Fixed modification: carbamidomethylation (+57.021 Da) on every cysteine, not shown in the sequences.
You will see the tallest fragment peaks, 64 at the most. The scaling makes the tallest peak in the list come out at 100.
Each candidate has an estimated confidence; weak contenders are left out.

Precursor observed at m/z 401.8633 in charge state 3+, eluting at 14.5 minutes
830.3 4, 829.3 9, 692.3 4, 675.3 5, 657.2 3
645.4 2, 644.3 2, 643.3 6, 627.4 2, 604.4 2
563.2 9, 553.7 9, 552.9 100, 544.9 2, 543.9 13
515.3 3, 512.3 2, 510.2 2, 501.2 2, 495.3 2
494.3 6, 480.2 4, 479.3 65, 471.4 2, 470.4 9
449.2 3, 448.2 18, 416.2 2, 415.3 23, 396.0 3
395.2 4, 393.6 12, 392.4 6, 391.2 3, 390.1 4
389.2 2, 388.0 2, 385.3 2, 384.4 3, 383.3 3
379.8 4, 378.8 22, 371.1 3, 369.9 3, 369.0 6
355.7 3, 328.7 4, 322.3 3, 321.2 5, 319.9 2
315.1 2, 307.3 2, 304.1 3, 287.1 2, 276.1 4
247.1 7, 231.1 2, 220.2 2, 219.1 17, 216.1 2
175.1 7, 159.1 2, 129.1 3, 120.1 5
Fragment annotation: y1 (175.1) | y2 (304.1) | y4 (448.2) | y5 (563.2) | y6 (692.3) | y7 (829.3) | y7++ (415.3) | y8++ (479.3) | y9++ (552.9) | b2 (247.1) | b5++ (321.2) | b6++ (378.8) | b9++ (515.3) | y8-H2O++ (470.4) | y9-H2O++ (543.9) | b4-H2O (494.3) | a2 (219.1) | Imm-F (120.1) | y4 M+1 (449.2) | y7 M+1 (830.3)
Candidate: VFKHEDGSER 0.99
Modifications: none
Chemical formula: C51H78N16O18
Precursor error: +0.1 ppm
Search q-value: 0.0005
Taxon: Mycobacterium tuberculosis
Observed mass: 1202.568 Da

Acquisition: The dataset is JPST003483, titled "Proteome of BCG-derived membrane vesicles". This one is from Mycobacterium tuberculosis variant bovis BCG. The proteomes of membrane vesicles (extracellular vesicles) from Mycobacterium bovis BCG were compared between two culture conditions: static culture in Sauton's medium, used for vaccine production, and planktonic culture in Mueller-Hinton II broth. Two samples came from each condition. Experimental condition: strain: BCG; material: membrane vesicles; extract: SDS-PAGE in-gel tryptic digest. The proteins underwent trypsin digestion. Instrument: LTQ Orbitrap Velos Pro. Fragment tolerance: 0.5 m/z.